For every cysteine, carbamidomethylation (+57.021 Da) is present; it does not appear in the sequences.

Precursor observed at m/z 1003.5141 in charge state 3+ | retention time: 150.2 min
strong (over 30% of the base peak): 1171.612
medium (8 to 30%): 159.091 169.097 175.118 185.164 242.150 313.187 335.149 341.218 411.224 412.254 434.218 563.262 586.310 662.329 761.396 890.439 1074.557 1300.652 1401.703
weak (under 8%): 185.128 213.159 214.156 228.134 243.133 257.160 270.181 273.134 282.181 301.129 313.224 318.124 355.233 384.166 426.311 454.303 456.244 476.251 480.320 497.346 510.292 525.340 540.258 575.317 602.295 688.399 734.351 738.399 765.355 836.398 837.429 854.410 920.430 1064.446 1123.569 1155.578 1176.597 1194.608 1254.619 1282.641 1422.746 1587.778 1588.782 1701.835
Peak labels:
175.118 y1
335.149 y2
434.218 y3
563.262 y4
662.329 y5
761.396 y6
890.439 y7
1074.557 y9
1171.612 y10
586.310 y10(2+)
1300.652 y11
1401.703 y12
1587.778 y13
1701.835 y14
213.159 b2
270.181 b3
341.218 b4
454.303 b5
525.340 b6
688.399 b7
1123.569 b12
1194.608 b13
318.124 y2-NH3
1282.641 y11-H2O
1176.597 b13-H2O
185.164 a2
313.224 a4
497.346 a6
169.097 int(PA)
185.128 int(AL)
228.134 int(LN)
242.150 int(IGA)
243.133 int(LE)
273.134 int(NW-CO)
282.181 int(PAL)
301.129 int(NW)
313.187 int(GALA)
355.233 int(IGAL)
411.224 int(EPAL)
510.292 int(PALEV)
159.091 immonium W
1588.782 y13 iso1
Putative peptide: VIGALAYGTGYGALNWTEPALEVVEVCR (very high)
Modified residues: only the fixed ones
Molecular formula: C136H210N34O41S
Mass error: +3.0 ppm
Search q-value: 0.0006
Neutral mass: 3007.520 Da

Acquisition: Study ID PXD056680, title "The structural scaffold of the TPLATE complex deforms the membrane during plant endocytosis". This sample is of Arabidopsis thaliana origin. The study determines the structure and flexibility of the plant TPLATE endocytic complex by integrative structural approaches including crosslinking mass spectrometry. Digestion was done with trypsin.